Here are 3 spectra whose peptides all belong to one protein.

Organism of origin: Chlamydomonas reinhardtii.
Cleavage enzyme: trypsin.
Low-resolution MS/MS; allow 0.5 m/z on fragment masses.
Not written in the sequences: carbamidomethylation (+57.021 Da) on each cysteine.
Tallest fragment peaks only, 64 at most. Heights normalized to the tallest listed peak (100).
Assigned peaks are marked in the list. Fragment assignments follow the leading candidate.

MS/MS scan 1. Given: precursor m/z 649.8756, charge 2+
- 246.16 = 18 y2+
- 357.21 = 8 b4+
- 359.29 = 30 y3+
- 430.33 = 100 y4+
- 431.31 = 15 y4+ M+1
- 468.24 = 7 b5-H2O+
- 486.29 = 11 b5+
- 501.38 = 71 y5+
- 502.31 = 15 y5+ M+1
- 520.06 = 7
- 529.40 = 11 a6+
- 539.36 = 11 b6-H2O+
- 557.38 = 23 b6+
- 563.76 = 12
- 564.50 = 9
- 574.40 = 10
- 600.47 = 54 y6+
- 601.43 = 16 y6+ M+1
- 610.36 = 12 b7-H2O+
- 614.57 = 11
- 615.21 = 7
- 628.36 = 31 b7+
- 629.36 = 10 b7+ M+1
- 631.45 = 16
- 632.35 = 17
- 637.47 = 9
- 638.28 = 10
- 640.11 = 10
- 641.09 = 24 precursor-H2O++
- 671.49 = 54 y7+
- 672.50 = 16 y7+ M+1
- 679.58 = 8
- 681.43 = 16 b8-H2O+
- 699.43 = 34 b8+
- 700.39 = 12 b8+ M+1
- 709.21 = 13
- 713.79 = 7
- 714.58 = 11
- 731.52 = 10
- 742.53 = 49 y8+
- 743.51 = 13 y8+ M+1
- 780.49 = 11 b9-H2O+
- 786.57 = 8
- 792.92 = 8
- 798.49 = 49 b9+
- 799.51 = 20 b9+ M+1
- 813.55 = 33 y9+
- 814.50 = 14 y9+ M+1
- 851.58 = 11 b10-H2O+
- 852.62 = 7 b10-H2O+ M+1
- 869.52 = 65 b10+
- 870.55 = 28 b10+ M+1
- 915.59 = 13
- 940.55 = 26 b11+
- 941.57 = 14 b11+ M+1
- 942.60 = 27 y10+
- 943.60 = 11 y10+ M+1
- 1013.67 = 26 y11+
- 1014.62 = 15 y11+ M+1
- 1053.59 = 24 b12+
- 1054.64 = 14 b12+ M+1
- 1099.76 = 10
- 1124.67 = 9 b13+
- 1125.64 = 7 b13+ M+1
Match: TAIAEAAAVAALAR (confidence 99%)

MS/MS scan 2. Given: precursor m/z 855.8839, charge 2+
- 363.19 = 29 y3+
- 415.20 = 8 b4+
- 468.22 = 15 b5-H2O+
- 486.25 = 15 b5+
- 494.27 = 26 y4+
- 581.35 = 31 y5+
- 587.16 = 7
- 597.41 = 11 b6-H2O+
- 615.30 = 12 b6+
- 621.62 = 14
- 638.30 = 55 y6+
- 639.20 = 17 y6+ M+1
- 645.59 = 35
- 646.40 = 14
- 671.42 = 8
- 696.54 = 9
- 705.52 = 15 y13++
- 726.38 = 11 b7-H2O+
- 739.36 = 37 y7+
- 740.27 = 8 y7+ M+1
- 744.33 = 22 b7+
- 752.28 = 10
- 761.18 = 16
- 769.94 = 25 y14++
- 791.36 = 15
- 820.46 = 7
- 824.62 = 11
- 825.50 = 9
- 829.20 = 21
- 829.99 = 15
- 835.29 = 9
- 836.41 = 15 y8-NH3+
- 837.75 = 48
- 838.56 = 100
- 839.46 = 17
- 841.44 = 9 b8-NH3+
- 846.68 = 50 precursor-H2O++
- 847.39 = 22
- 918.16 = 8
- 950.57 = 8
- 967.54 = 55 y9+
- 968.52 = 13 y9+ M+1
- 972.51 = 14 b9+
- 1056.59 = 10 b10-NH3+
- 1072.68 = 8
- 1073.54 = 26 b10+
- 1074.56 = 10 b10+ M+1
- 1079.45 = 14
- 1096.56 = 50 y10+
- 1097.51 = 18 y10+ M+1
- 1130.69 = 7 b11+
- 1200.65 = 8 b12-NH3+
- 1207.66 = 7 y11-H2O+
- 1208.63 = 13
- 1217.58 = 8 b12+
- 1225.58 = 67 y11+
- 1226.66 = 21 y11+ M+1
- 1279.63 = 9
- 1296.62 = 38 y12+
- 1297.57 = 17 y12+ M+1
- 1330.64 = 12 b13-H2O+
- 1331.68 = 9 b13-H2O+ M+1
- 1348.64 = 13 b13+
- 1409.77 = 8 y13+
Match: TAELAEENNTGSMSTR (confidence 99%)

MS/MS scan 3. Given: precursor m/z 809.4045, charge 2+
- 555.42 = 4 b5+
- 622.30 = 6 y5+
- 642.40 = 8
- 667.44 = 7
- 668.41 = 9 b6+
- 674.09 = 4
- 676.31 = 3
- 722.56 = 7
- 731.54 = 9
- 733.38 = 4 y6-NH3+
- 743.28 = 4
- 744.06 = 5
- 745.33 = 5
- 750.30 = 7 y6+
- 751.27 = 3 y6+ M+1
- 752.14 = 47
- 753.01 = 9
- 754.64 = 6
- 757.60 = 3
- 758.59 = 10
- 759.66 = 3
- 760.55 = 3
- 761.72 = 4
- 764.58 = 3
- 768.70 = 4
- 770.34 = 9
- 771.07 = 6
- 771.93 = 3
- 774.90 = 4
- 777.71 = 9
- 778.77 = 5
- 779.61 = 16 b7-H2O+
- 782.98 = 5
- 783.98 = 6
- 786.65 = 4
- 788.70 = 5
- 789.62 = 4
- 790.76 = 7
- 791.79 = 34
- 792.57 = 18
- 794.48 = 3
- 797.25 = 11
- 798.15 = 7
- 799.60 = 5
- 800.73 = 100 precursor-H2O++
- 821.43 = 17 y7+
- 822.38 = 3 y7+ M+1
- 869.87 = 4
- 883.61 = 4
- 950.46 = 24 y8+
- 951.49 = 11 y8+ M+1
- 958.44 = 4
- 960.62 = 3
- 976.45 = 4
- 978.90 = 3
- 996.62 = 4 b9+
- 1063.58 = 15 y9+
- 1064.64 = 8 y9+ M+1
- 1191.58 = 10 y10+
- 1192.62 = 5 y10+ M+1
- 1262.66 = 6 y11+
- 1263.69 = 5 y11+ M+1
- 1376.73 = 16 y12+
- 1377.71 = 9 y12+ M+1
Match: LKNAQIEAQCESAR (confidence 99%)

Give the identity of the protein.
Uncharacterized protein (CHLRE_01g027150v5, A0A2K3E6J0).

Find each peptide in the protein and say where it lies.
TAIAEAAAVAALAR (196-209), TAELAEENNTGSMSTR (269-284), LKNAQIEAQCESAR (767-780).

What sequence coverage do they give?
Coverage by residue: 44 of 1193 (4%).